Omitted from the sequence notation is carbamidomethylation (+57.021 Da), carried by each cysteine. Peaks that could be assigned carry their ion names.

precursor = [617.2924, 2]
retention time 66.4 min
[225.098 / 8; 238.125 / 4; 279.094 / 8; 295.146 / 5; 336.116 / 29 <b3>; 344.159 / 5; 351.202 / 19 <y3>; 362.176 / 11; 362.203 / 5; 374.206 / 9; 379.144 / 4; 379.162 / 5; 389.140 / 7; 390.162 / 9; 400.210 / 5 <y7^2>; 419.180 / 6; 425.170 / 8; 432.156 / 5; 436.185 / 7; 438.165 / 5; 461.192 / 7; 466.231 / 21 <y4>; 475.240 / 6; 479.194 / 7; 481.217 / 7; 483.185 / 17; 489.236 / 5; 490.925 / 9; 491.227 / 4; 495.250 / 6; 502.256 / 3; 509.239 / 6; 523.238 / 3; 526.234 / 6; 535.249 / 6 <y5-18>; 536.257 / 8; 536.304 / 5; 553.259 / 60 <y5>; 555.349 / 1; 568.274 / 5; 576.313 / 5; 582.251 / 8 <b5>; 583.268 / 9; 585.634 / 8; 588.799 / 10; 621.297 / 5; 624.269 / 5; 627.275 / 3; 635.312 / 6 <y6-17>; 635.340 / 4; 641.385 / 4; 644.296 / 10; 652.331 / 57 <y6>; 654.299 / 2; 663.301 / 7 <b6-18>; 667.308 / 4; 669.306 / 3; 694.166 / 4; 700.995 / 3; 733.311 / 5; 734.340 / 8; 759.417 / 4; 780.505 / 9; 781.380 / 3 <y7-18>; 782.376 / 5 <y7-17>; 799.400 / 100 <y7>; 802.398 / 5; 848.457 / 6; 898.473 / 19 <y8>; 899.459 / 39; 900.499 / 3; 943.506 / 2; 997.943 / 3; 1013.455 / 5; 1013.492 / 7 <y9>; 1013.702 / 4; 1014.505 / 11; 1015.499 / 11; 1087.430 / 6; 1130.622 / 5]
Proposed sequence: GYDVFVSDFGK
Confidence in the match: 99%
Mods: none
Calculated monoisotopic mass: 1232.5714 Da
Precursor mass error: -0.9 ppm
Intensity explained: 45%
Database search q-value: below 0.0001
Taxon: Flavobacterium johnsoniae
Observed mass: 1232.570 Da
Order taken from the database: G1-Y2, F9-K11

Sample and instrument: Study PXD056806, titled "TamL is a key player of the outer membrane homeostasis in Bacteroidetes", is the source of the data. The biological material was derived from Flavobacterium johnsoniae. Sample conditions: medium: CYE medium. Enzymatic digestion was performed using trypsin. The peptides were measured on timsTOF Pro.